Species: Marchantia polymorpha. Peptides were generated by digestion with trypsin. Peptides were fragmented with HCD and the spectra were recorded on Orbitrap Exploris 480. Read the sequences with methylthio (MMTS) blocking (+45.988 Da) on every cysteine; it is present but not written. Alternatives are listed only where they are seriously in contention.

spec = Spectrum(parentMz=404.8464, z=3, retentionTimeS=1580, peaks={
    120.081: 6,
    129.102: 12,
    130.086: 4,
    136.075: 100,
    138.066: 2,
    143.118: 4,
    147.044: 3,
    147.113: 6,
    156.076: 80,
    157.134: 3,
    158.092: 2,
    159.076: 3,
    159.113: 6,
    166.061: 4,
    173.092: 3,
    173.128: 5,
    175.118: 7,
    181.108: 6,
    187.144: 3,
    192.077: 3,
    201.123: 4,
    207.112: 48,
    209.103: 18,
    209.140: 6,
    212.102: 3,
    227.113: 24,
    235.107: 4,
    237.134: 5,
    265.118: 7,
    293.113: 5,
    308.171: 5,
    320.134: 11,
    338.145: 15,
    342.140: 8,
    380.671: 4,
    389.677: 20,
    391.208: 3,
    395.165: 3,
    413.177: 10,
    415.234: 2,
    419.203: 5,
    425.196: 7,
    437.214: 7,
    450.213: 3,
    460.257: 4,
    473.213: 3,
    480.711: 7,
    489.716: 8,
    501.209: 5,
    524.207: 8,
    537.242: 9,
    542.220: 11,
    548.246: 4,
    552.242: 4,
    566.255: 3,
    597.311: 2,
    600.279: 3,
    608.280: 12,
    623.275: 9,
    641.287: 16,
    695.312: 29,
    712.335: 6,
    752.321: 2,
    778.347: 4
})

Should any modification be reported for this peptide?
Yes, it bears deamidation on N9.

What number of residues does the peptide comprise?
It has 11 residues.

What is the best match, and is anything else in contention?
1. AYEAHVEAN(deam)AH | 99%

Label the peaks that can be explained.
156.076 y1 +H; 227.113 y2 +A; 342.140 y3 +N(deam); 413.177 y4 +A; 542.220 y5 +E; 641.287 y6 +V; 778.347 y7 +H; 389.677 y7++; 425.196 y8++ +A; 489.716 y9++ +E; 235.107 b2 +AY; 138.066 y1-H2O; 209.103 y2-H2O; 395.165 y4-H2O; 524.207 y5-H2O; 623.275 y6-H2O; 380.671 y7-H2O++; 480.711 y9-H2O++; 207.112 a2; 209.140 internal HV-CO; 237.134 internal HV; 265.118 internal YE-CO; 293.113 internal YE; 308.171 internal AHV; 320.134 internal EAH-H2O; 338.145 internal EAH; 437.214 internal EAHV; 501.209 internal YEAH; 136.075 Imm-Y

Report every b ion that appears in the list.
b2.

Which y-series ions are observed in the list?
y1, y2, y3, y4, y5, y6, y7, y8 and y9.

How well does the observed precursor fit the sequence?
Error in ppm: -2.8 (calculated m/z 404.8475).